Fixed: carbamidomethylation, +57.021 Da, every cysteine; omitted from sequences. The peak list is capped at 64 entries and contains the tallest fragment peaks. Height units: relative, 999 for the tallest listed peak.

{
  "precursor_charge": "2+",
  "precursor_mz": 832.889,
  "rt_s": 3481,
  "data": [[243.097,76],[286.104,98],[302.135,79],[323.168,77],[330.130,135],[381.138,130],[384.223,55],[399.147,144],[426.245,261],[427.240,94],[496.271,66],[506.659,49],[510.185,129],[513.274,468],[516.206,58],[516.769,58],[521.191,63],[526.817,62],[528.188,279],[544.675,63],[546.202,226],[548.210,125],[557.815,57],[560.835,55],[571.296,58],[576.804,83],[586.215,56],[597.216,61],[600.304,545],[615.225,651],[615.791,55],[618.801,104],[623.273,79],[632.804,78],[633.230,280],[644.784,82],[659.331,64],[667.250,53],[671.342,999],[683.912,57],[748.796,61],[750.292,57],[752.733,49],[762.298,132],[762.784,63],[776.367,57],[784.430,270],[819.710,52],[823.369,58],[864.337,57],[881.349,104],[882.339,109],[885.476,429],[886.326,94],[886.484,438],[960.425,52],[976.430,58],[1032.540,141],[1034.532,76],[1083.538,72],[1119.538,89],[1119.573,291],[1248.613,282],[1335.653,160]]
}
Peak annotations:
y4 426.245
y5 513.274
y6 600.304
y7 671.342
y8 784.430
y9 885.476
y10 1032.540
y10++ 516.769
y11 1119.573
y12 1248.613
y13 1335.653
y15++ 776.367
b2 243.097
b3 330.130
b5 546.202
b6 633.230
b8 881.349
y13-H2O++ 659.331
b4-H2O 399.147
b5-H2O 528.188
b6-H2O 615.225
b7-H2O 762.298
b9-H2O 976.430
a3 302.135
y9 isotope 886.484
Putative peptide: (+42.01)-AESSESFTLASSPGPR
Confidence: firm
PTMs: acetylation on the N-terminus | Bonds covered: 12 of 15 | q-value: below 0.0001 | Protein match: DNA replication licensing factor MCM2 (MCM2, A0AAA9RUK3) | Organism: Bos taurus | Order taken from the database: P13-R16

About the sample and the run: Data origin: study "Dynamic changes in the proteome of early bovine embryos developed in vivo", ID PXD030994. Species: Bos taurus. The study follows proteome changes across preimplantation development of bovine embryos produced in vivo in superovulated, inseminated donor cows. Pools of embryos at successive stages (8-12 cell, morula, compact morula, blastocyst in these runs) were compared by label-free spectral counting, with pairwise comparisons between consecutive stages. Conditions of this sample: strain: Holstein (donor dams); material: pooled embryos; setting: developed in vivo; time: blastocyst. Enzyme used for proteolysis: trypsin. Instrument for these spectra: timsTOF Pro.